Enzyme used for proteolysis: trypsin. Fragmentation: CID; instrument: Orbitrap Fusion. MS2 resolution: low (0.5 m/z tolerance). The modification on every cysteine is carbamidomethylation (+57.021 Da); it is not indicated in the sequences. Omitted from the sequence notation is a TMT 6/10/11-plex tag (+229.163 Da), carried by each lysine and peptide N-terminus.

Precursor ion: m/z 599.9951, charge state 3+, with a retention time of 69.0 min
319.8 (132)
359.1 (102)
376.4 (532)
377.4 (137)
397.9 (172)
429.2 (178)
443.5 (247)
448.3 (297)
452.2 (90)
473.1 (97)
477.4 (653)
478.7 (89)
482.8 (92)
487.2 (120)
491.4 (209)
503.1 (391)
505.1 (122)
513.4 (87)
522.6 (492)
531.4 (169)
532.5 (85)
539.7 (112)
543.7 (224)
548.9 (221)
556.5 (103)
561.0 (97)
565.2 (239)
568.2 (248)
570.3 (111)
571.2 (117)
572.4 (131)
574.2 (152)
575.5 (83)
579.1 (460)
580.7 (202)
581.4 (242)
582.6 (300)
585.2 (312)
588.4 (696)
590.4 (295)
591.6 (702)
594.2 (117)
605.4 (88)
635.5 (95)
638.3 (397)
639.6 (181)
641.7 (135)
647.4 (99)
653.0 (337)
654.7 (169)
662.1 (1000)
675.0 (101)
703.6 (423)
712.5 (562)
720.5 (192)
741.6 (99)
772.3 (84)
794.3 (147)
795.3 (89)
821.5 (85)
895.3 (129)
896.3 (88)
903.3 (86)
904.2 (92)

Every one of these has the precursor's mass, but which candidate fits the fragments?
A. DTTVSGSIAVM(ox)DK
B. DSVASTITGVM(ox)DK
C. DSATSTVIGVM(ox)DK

B - DSVASTITGVM(ox)DK. The matched b and y ions number 5 for A, 11 for B and 7 for C.

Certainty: 98%
Fragment matches:
y1: 376.4
y1 iso1: 377.4
y6++: 448.3
b7++: 452.2
y2: 491.4
b8++: 503.1
y7++: 505.1
b9-H2O++: 522.6
b3 or b9++: 531.4
parent-H2O+++: 594.2
y3: 638.3
b11++: 654.7
y5: 794.3
y5 iso1: 795.3